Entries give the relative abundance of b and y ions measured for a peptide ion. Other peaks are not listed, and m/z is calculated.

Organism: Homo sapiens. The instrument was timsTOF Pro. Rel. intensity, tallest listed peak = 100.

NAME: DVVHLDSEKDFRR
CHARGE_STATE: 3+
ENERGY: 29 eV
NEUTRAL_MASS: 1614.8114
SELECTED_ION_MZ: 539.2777
651.831   100 y10^2, 583.302   96 y9^2, 361.209   71 y5^2, 643.307   68 b11^2, 701.365   66 y11^2, 526.760   62 y8^2, 297.161   60 y4^2, 239.648   53 y3^2, 215.103   50 b2, 469.246   48 y7^2,
226.119   40 b4^2, 937.485   36 y7, 314.171   35 b3, 679.341   32 b6, 564.314   32 b5, 478.288   31 y3, 451.230   30 b4, 721.357   26 b12^2, 721.410   14 y5, 1052.512   14 y8,
593.315   8 y4, 895.416   7 b8
$$$$

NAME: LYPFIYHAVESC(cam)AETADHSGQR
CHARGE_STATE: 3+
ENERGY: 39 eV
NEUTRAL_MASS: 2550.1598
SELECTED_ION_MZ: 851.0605
699.317   100 y6, 1000.444   73 y9, 350.162   68 y6^2, 809.350   62 y15^2, 436.204   62 y8^2, 871.402   62 y8, 1138.013   53 y20^2, 1071.481   51 y10, 634.360   51 b5, 877.879   51 y16^2,
659.776   49 y12^2, 360.199   47 y3, 770.354   45 y7, 447.231   42 y4, 500.726   38 y9^2, 374.207   36 b3, 617.319   35 b10^2, 277.155   34 b2, 1005.519   33 b8, 797.423   31 b6,
840.890   31 b14^2, 724.297   25 y13^2, 934.482   25 b7, 1015.953   22 y18^2, 584.290   20 y5, 959.411   20 y17^2, 303.178   19 y2, 536.244   18 y10^2, 1052.975   18 b18^2, 1231.512   17 y11,
773.831   16 y14^2, 521.276   16 b4, 1089.487   8 y19^2, 1546.655   7 y14
$$$$

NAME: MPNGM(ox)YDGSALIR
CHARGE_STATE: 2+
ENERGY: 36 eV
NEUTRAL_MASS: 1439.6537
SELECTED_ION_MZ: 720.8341
894.468   100 y8, 731.405   92 y7, 1309.620   92 y12, 400.165   88 b4, 288.203   86 y2, 825.291   80 b7, 616.378   72 y6, 1212.568   66 y11, 1041.503   64 y9, 1098.525   59 y10,
401.287   58 y3, 343.143   54 b3, 1153.465   49 b11, 547.200   47 b5, 559.356   16 y5, 472.324   14 y4, 710.264   14 b6
$$$$

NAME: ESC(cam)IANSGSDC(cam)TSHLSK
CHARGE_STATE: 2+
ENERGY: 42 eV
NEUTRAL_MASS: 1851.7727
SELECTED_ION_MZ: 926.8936
377.113   100 b3, 490.197   60 b4, 675.277   60 b6, 1178.511   53 y11, 347.229   43 y3, 832.398   40 y7, 484.288   37 y4, 561.234   35 b5, 1034.457   32 y9, 1619.642   32 b15,
571.320   31 y5, 1292.554   31 y12, 906.362   30 b9, 234.145   28 y2, 947.425   26 y8, 1282.467   25 b12, 1091.479   18 y10, 672.367   17 y6, 762.309   16 b7, 1181.420   10 b11,
1363.591   7 y13
$$$$

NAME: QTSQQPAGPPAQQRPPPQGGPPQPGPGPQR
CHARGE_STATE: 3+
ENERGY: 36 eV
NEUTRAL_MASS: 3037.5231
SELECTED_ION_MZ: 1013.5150
708.379   100 y7, 1149.596   98 y23^2, 738.371   77 b14^2, 445.204   65 b4, 786.898   65 b15^2, 988.514   62 y19^2, 515.775   59 y10^2, 782.405   57 y16^2, 924.485   50 y18^2, 1297.670   50 y26^2,
1233.641   48 y25^2, 572.797   47 y12^2, 1121.085   45 y22^2, 573.263   43 b5, 741.353   33 b7, 798.374   31 b8
$$$$

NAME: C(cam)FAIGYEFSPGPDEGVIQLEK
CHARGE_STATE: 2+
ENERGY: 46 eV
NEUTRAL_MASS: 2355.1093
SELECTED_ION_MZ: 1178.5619
712.312   100 b6, 841.355   88 b7, 1281.668   73 y12, 379.143   59 b3, 1127.594   32 y10, 630.382   24 y5
$$$$

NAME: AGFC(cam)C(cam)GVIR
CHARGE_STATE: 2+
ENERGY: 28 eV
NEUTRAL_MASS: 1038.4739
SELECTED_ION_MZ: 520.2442
604.324   100 y5, 764.354   43 y6, 444.293   32 y4, 387.271   18 y3, 911.423   18 y7, 288.203   13 y2, 436.165   12 b4, 968.444   6 y8
$$$$

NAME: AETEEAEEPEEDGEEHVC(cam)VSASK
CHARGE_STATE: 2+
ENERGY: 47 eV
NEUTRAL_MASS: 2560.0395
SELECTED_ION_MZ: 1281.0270
631.257   100 b6, 1202.547   85 y11, 1672.712   61 y15, 889.342   60 b8, 560.220   37 b5, 1575.659   37 y14, 986.395   16 b9
$$$$

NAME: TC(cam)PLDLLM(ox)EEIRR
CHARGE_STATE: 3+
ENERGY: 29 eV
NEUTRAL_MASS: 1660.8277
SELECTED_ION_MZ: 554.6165
595.814   100 y9^2, 700.882   66 y11^2, 652.356   61 y10^2, 538.300   56 y8^2, 481.758   53 y7^2, 702.389   47 y5, 1190.620   36 y9, 287.177   34 y4^2, 331.220   31 y2, 962.509   30 y7,
262.086   21 b2, 813.417   20 b7, 700.333   18 b6, 849.425   7 y6
$$$$

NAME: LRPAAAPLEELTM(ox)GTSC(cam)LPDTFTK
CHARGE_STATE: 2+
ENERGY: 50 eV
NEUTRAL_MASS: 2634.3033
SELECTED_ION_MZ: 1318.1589
395.229   100 y3, 580.357   91 b6, 496.277   63 y4, 981.471   60 y8, 708.356   23 y6
$$$$

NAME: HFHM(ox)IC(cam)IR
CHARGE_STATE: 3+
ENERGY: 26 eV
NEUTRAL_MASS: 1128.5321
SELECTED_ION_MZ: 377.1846
448.234   100 y3, 422.194   56 b3, 285.135   30 b2, 569.229   29 b4, 423.210   24 y6^2, 561.318   23 y4, 288.203   23 y2, 708.353   18 y5, 285.118   15 b4^2
$$$$